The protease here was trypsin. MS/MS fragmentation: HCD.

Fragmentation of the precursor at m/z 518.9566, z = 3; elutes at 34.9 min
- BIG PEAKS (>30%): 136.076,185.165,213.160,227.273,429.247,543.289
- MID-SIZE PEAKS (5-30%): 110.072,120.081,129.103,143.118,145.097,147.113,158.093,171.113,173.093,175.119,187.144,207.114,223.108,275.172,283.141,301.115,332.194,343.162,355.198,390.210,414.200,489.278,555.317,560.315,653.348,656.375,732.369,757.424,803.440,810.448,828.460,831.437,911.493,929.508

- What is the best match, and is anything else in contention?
  * VLLDNATATINPGQK, confident

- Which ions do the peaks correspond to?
  * 429.25 = y4
* 185.17 = a2
* 543.29 = y5
* 213.16 = b2
* 828.46 = y8
* 757.42 = y7
* 656.38 = y6
* 283.14 = internal PGQ
* 810.45 = y8-H2O
* 343.16 = internal LDN
* 332.19 = y3
* 911.49 = y9-H2O
* 929.51 = y9
* 145.10 = internal AT-CO
* 173.09 = internal AT
* 275.17 = y2
* 147.11 = y1
* 301.12 = internal DNA
* 129.10 = y1-H2O
* 555.32 = b5
* 414.20 = internal LDNA